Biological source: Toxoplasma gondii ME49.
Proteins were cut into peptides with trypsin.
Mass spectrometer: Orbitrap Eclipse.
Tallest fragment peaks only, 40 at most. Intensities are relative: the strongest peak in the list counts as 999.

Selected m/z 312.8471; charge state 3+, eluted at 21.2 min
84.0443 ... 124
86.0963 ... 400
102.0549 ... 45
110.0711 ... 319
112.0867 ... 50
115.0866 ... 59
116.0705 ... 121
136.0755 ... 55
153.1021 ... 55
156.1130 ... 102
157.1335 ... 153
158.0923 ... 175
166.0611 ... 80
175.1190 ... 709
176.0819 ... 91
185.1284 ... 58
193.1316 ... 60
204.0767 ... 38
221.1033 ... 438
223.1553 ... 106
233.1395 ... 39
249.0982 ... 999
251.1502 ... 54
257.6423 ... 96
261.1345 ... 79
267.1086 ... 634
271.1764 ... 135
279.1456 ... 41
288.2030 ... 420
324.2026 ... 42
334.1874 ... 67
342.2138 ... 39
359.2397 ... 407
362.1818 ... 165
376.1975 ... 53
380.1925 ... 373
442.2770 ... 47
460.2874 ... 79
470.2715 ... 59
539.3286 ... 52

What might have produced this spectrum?
EHIPTALR
Est. probability: 99%

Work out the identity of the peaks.
84.0443 E-18 immonium; 86.0963 L/I immonium; 102.0549 a1; 110.0711 H immonium; 112.0867 R-17 immonium; 157.1335 internal-AL-28; 158.0923 y1-17; 175.1190 y1; 185.1284 internal-AL; 223.1553 internal-HI-28; 249.0982 b2-18; 251.1502 internal-HI; 267.1086 b2; 271.1764 y2-17; 288.2030 y2; 342.2138 y3-17; 359.2397 y3; 362.1818 b3-18; 380.1925 b3; 442.2770 y4-18; 460.2874 y4; 539.3286 y5-18

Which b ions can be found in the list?
b2 and b3.